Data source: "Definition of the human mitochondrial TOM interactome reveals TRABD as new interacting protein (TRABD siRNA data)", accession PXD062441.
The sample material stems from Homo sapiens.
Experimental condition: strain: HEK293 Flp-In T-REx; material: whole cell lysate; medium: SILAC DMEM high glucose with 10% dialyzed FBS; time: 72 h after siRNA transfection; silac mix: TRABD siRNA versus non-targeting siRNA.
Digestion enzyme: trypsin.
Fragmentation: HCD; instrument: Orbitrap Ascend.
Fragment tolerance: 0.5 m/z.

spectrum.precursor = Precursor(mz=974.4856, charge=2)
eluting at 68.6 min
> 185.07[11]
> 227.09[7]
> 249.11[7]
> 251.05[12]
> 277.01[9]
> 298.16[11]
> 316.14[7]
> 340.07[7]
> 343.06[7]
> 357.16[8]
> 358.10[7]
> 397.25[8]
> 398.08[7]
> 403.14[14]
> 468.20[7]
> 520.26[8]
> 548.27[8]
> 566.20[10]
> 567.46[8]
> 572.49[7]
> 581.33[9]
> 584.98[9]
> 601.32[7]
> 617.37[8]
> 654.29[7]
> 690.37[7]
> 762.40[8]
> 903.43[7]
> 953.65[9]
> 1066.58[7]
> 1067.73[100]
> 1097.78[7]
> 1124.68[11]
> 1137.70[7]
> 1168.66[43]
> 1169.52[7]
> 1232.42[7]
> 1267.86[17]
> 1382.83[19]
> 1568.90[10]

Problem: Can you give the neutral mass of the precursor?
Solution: 1946.957 Da, the result of (m/z minus 1.00728) times 2.

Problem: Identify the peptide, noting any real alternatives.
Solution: DYTGEDVTPQNFLAVLR(+10)
Match probability: 99%

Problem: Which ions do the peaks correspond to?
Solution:
185.07  y1
251.05  a2
298.16  y2
397.25  y3
468.20  y4
548.27  b5-H2O
566.20  b5
581.33  y5
584.98  y10 2+
762.40  b7-H2O
953.65  y8-NH3
1067.73  y9
1168.66  y10
1169.52  y10 isotope
1267.86  y11
1382.83  y12
1568.90  y14

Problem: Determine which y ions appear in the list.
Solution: y1, y2, y3, y4, y5, y9, y10, y11, y12 and y14.

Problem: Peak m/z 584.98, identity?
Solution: The peak at m/z 584.98 belongs to y10 2+, i.e. the last 10 residues (TPQNFLAVLR), charge 2+.

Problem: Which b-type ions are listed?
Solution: b5.